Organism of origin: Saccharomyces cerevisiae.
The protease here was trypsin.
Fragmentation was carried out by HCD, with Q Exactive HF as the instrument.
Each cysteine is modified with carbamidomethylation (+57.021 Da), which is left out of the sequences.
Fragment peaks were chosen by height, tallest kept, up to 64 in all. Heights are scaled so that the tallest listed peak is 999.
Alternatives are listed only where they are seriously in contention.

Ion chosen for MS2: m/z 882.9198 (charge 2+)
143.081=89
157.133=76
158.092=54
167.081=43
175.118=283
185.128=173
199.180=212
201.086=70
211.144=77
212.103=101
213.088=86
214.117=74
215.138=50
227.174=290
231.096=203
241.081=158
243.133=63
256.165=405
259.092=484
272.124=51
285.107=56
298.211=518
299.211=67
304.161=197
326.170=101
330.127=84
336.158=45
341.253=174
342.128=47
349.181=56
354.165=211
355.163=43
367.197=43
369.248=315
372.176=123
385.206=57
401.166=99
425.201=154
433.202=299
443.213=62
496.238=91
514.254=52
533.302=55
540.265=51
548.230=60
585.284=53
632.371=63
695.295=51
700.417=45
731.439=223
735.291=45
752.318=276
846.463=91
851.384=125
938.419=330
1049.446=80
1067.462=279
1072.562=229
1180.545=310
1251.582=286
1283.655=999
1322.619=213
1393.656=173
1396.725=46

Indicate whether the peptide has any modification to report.
Nope.

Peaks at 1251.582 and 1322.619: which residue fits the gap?
They sit 71.037 apart, and that matches alanine (A) (residue mass 71.037).

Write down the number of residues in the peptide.
Peptide length = 16 residues.

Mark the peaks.
- 175.12: y1
- 304.16: y2
- 433.20: y3
- 548.23: y4
- 695.30: y5
- 752.32: y6
- 851.38: y7
- 938.42: y8
- 1067.46: y9
- 1180.55: y10
- 1251.58: y11
- 1322.62: y12
- 1393.66: y13
- 259.09: b2
- 372.18: b3
- 443.21: b4
- 514.25: b5
- 585.28: b6
- 158.09: y1-17
- 735.29: y6-17
- 1049.45: y9-18
- 241.08: b2-18
- 354.17: b3-18
- 425.20: b4-18
- 496.24: b5-18
- 231.10: a2
- 143.08: internal AA
- 157.13: internal IA-28
- 185.13: internal IA
- 214.12: internal AAA
- 215.14: internal EI-28
- 243.13: internal EI
- 256.17: internal IAA
- 385.21: internal EIAA

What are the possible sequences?
EEIAAALESVGFDEER, probability 0.99

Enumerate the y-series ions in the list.
y1, y2, y3, y4, y5, y6, y7, y8, y9, y10, y11, y12 and y13.

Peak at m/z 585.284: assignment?
m/z 585.284 is assigned as b6, that is, the first 6 residues (EEIAAA), charge 1+.

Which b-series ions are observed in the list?
b2, b3, b4, b5 and b6.